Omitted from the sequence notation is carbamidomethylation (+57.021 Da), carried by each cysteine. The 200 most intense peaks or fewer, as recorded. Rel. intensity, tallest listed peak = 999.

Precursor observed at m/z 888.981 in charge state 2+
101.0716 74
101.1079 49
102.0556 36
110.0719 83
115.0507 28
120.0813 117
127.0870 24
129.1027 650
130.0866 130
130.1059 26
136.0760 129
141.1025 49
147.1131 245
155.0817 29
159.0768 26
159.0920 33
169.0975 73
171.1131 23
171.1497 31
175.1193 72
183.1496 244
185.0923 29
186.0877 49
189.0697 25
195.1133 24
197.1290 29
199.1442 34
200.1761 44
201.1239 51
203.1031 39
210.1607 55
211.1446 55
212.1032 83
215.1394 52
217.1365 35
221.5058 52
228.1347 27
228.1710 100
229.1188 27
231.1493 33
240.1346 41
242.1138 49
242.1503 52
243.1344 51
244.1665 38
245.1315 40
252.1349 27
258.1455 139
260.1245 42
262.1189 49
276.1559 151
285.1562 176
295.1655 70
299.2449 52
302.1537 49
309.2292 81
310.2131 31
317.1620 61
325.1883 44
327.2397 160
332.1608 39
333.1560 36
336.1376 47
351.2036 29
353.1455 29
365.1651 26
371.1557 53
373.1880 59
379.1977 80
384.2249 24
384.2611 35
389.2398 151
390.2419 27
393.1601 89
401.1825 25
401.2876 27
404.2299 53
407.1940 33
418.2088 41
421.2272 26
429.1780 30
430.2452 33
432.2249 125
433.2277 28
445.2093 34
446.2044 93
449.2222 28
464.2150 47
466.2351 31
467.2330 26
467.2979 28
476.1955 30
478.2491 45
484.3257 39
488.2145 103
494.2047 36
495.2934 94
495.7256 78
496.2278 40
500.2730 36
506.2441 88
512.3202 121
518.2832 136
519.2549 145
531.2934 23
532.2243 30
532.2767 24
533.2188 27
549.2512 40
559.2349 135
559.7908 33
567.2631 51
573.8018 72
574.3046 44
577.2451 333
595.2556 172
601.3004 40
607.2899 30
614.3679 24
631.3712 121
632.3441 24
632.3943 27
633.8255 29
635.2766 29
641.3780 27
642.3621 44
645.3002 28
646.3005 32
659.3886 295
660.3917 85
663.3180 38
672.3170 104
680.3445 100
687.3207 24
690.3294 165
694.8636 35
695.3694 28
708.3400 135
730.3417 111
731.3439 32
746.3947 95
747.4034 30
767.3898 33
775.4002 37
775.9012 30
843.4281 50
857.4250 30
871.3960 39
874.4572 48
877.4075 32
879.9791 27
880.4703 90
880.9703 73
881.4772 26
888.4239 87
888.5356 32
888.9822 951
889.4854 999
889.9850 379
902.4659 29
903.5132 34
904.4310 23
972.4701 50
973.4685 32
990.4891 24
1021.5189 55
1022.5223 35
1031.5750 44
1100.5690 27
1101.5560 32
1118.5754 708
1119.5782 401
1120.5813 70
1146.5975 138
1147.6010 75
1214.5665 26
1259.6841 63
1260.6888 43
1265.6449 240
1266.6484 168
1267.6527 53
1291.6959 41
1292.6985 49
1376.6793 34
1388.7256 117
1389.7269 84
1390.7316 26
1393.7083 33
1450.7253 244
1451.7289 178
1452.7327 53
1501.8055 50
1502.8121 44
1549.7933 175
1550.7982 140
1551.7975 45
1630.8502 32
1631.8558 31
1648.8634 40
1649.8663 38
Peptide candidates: {"KVVGQFPFQDIELEK": "99%"}
Modified residues: none; Formula: C83H129N19O24; Calculated mass: 1775.9458 Da; Matched intensity: 67%; Source protein: Exocyst complex component 6B (EXOC6B, Q9Y2D4); Location: 467-481; Taxon: Homo sapiens; Precursor neutral mass: 1775.947 Da; Residues the ladder does not order: none
Assigned peaks: 101.0716: immonium Q, 101.1079: a1+, 102.0556: immonium E, 120.0813: immonium F, 129.1027: y1-H2O+, 130.0866: y1-NH3+, 130.1059: y1-H2O+ M+1, 147.1131: y1+, 171.1497: internal-VV-CO, 186.0877: internal-GQ, 199.1442: internal-VV, 200.1761: a2+, 201.1239: internal-DI-CO, 210.1607: b2-H2O+, 211.1446: b2-NH3+, 215.1394: internal-IE-CO, 228.1710: b2+, 229.1188: internal-DI, 243.1344: internal-IE, 258.1455: y2-H2O+, 276.1559: y2+, 285.1562: internal-VGQ, 299.2449: a3+, 309.2292: b3-H2O+, 310.2131: b3-NH3+, 327.2397: b3+, 333.1560: internal-GQF, 373.1880: internal-QFP, 384.2249: internal-VVGQ, 384.2611: b4+, 389.2398: y3+, 390.2419: y3+ M+1, 432.2249: internal-VGQF, 433.2277: internal-VGQF M+1, 484.3257: a5+, 488.2145: internal-PFQD, 495.2934: b5-NH3+, 500.2730: y4-H2O+, 512.3202: b5+, 518.2832: y4+, 559.7908: y9++, 573.8018: b10++, 574.3046: b10++ M+1, 601.3004: internal-PFQDI, 631.3712: y5+, 641.3780: b6-H2O+, 642.3621: b6-NH3+, 659.3886: b6+, 660.3917: b6+ M+1, 694.8636: b12++, 695.3694: b12++ M+1, 730.3417: internal-PFQDIE, 731.3439: internal-PFQDIE M+1, 746.3947: y6+, 747.4034: y6+ M+1, 775.4002: y13++, 775.9012: y13++ M+1, 857.4250: y7-NH3+, 874.4572: y7+, 879.9791: prec-H2O++, 880.4703: prec-NH3++, 880.9703: prec-NH3++ M+1, 881.4772: prec-NH3++ M+2, 888.9822: prec++, 889.4854: prec++ M+1, 889.9850: prec++ M+2, 903.5132: b8+, 1021.5189: y8+, 1022.5223: y8+ M+1, 1031.5750: b9+, 1100.5690: y9-H2O+, 1101.5560: y9-NH3+, 1118.5754: y9+, 1119.5782: y9+ M+1, 1120.5813: y9+ M+2, 1146.5975: b10+, 1147.6010: b10+ M+1, 1259.6841: b11+, 1260.6888: b11+ M+1, 1265.6449: y10+, 1266.6484: y10+ M+1, 1267.6527: y10+ M+2, 1376.6793: y11-NH3+, 1388.7256: b12+, 1389.7269: b12+ M+1, 1390.7316: b12+ M+2, 1393.7083: y11+, 1450.7253: y12+, 1451.7289: y12+ M+1, 1452.7327: y12+ M+2, 1501.8055: b13+, 1502.8121: b13+ M+1, 1549.7933: y13+, 1550.7982: y13+ M+1, 1551.7975: y13+ M+2, 1630.8502: b14+, 1631.8558: b14+ M+1, 1648.8634: y14+, 1649.8663: y14+ M+1

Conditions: The biological material was derived from Homo sapiens. Experimental condition: material: bladder tissue; method: LC-MS/MS, Q Exactive HF. Cleavage enzyme: trypsin. MS/MS fragmentation: HCD.